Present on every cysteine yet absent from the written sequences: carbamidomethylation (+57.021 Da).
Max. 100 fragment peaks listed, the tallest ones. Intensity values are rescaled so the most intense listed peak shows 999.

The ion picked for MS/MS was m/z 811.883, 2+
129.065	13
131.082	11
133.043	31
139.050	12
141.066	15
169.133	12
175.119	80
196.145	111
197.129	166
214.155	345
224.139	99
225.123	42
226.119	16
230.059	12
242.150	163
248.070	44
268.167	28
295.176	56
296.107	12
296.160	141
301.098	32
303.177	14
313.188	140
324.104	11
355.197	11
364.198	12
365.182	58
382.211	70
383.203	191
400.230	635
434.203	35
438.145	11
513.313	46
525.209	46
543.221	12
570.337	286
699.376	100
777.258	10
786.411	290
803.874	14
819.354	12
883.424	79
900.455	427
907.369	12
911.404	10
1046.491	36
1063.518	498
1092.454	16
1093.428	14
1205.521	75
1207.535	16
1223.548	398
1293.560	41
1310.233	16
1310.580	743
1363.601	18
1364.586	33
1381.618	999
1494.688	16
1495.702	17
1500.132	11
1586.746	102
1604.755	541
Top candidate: QLASCYNSEGLPQR, probability 99%
Monoisotopic mass: 1621.7519 Da
Explained intensity: 77%
Bonds covered: 11 of 13
Protein's organism: Trichoplusia ni
Identified fragments:
* 133.043 = imm C(cam)
* 175.119 = y1
* 214.155 = a2
* 224.139 = b2-18
* 225.123 = b2-17
* 226.119 = PQ internal
* 230.059 = SC-18 internal
* 242.150 = b2
* 248.070 = SC internal
* 268.167 = GLP internal
* 295.176 = b3-18
* 296.107 = CY-28 internal
* 296.160 = b3-17
* 303.177 = y2
* 313.188 = b3
* 324.104 = CY internal
* 382.211 = b4-18
* 383.203 = y3-17
* 400.230 = y3
* 438.145 = CYN internal
* 513.313 = y4
* 543.221 = b5-17
* 570.337 = y5
* 699.376 = y6
* 786.411 = y7
* 883.424 = y8-17
* 900.455 = y8
* 907.369 = b8-17
* 1046.491 = y9-17
* 1063.518 = y9
* 1093.428 = b10-17
* 1205.521 = b11-18
* 1293.560 = y11-17
* 1310.580 = y11
* 1363.601 = y12-18
* 1364.586 = y12-17
* 1381.618 = y12

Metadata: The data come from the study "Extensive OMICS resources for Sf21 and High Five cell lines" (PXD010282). The study covers Spodoptera frugiperda and Trichoplusia ni. The sample: strain: High Five; material: cells; extract: tryptic peptides, high pH reversed-phase prefractionated; method: MaxQuant Andromeda peak list, HCD FTMS. Proteolysis was carried out with trypsin. Multiply charged fragments may be listed at their singly charged m/z, since the data were charge-deconvoluted.